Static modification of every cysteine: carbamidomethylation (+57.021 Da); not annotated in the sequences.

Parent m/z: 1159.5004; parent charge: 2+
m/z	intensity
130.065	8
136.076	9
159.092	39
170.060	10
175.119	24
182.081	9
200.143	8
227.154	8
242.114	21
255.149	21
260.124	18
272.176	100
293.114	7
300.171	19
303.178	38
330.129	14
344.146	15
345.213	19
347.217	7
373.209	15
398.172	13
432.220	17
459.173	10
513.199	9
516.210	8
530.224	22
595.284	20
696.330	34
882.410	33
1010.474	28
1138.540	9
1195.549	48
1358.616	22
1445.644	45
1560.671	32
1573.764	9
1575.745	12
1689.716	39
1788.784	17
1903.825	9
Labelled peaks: 136.08 Y immonium; 159.09 W immonium; 175.12 y1; 272.18 a2; 293.11 internal-YE; 300.17 b2; 303.18 y2; 330.13 internal-N(+0.98)DV; 344.15 internal-IN(+0.98)D; 398.17 b3-NH3; 432.22 y3; 459.17 internal-N(+0.98)DVE; 513.20 b4-NH3; 530.22 b4; 595.28 y4; 696.33 y5; 882.41 y6; 1010.47 y7; 1195.55 y9; 1358.62 y10; 1445.64 y11; 1560.67 y12; 1689.72 y13; 1788.78 y14; 1903.83 y15
Best match: WIN(+0.98)DVEDSYGQQWTYEQR - 0.99
Formula: C103H140N26O36
Theoretical neutral mass: 2316.9924 Da
Share of listed intensity explained: 79%
Protein match: Sodium/potassium-transporting ATPase subunit alpha-1 (ATP1A1, P05023)
Protein's organism: Homo sapiens
Observed mass: 2316.986 Da
Order taken from the database: W1-I2, G10-Q11

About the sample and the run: Organism(s): Homo sapiens. Sample details: clinical group: histologically normal; time: adult; material: frontal cortex; extract: basic reversed-phase peptide fractionation; method: basic reversed-phase fractionation, LTQ Orbitrap Elite; fraction: 06. Protease used: trypsin. The fragments were produced by HCD.